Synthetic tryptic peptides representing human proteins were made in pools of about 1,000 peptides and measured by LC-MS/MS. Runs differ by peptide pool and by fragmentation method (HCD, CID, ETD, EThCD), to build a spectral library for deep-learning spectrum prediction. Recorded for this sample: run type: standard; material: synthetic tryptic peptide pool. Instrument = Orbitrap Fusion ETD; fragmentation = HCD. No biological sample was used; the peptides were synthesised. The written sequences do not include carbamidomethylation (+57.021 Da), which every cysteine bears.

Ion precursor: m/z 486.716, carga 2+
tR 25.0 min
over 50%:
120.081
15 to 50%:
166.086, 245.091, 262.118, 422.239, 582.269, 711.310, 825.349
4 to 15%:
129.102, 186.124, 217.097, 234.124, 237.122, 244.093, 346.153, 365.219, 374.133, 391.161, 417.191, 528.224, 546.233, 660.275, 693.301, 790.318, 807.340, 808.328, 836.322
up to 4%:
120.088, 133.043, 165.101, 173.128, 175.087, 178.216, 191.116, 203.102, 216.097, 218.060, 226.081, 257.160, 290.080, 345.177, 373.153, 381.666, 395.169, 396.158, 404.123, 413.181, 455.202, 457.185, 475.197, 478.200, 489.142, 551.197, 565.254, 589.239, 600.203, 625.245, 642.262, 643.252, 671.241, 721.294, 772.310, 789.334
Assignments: [(166.086, "y1 +F"), (237.122, "y2 +A"), (365.219, "y3 +K"), (422.239, "y4 +G"), (582.269, "y5 +C"), (711.310, "y6 +E"), (825.349, "y7 +N"), (413.181, "y7++"), (262.118, "b2 +FN"), (391.161, "b3 +E"), (551.197, "b4 +C"), (807.340, "b7 +GKA"), (693.301, "y6-H2O"), (808.328, "y7-NH3"), (245.091, "b2-NH3"), (373.153, "b3-H2O"), (374.133, "b3-NH3"), (789.334, "b7-H2O"), (790.318, "b7-NH3"), (395.169, "b7-H2O++"), (234.124, "a2"), (478.200, "precursor-NH3++"), (186.124, "internal GK"), (216.097, "internal NE-CO"), (218.060, "internal CG"), (226.081, "internal NE-H2O"), (244.093, "internal NE"), (257.160, "internal GKA"), (290.080, "internal EC"), (346.153, "internal CGK"), (404.123, "internal NEC"), (417.191, "internal CGKA"), (475.197, "internal ECGK"), (120.081, "F immonium"), (133.043, "C(cam) immonium")]
Assignment: FNECGKAF (prob. 99%)
Formula: C43H61N11O13S; Calculated mass: 971.4171 Da; Matched intensity: 81%; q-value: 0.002; Residues whose order the peaks leave open: none